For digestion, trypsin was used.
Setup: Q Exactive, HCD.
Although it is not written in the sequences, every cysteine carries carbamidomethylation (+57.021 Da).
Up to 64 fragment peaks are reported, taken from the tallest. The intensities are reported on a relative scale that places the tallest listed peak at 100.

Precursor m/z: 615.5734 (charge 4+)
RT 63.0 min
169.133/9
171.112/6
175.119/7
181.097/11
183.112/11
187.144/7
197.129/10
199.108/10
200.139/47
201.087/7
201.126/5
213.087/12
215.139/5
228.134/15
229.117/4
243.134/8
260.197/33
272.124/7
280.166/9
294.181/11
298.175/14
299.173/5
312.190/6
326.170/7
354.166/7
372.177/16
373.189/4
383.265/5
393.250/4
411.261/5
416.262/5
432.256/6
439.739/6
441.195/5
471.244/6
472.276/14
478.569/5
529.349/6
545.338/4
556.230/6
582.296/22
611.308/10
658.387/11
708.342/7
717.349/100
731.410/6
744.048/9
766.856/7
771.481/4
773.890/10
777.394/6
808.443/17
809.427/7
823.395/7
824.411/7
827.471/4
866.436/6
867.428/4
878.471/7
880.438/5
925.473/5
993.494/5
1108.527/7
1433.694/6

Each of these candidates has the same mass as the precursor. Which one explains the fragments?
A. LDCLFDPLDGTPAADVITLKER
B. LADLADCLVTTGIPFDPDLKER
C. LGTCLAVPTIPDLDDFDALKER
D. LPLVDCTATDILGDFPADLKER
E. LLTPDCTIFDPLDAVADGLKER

Option C. Ion matches (b and y): 4 for A, 3 for B, 16 for C, 4 for D and 3 for E.

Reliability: 90%
Assigned peaks:
171.11,b2
175.12,y1
280.17,internal VPT-H2O
294.18,internal PTI-H2O
298.18,internal VPT
312.19,internal PTI
326.17,internal IPD
411.26,internal VPTI
432.26,y3
439.74,y7^2
441.20,internal PDLD
478.57,y12^3
545.34,y4
582.30,y15^3
611.31,y10^2
708.34,y12-H2O^2
717.35,y12^2
731.41,y6
773.89,y13^2
824.41,y14^2
878.47,y7
993.49,y8
1108.53,y9
1433.69,y12